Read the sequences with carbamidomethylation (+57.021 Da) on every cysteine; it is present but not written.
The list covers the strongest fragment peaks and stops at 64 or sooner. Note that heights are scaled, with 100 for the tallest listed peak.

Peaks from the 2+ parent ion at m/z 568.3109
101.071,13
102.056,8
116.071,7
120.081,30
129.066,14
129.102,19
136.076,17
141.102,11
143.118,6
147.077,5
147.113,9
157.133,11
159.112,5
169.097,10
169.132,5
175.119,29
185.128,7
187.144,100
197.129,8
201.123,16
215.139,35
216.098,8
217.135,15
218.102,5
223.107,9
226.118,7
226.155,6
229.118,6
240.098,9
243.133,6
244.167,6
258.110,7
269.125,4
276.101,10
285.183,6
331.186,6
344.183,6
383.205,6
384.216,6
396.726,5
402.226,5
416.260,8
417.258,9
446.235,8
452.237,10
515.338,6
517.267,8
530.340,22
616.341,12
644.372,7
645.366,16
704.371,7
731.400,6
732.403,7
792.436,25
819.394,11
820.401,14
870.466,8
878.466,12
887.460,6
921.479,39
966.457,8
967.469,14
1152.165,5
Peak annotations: 102.056 immonium E, 120.081 immonium F, 175.119 y1, 187.144 a2, 197.129 b2-H2O, 201.123 internal DI-CO, 215.139 b2, 229.118 internal DI, 243.133 internal LE, 344.183 b3, 396.726 y6^2+, 417.258 y3, 452.237 y7-H2O^2+, 530.340 y4, 645.366 y5, 792.436 y6, 921.479 y7
ID: TLEFDINKR
Est. probability: 99%
Mods: none | Formula: C50H82N14O16 | Calculated mass: 1134.6033 Da | Precursor error: +3.5 ppm | Intensity explained: 48% | From protein: Uncharacterized protein (CHLRE_09g407250v5, A8J7T3) | Position in protein: 31-39

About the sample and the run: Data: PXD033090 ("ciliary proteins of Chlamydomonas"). The sample was sourced from Chlamydomonas reinhardtii. Sample conditions: strain: 21gr (CC-1690, mt+); genotype: wild type; material: cilia. Protein cleavage by trypsin. The mass spectrometer used was Q Exactive HF, with HCD as the fragmentation method.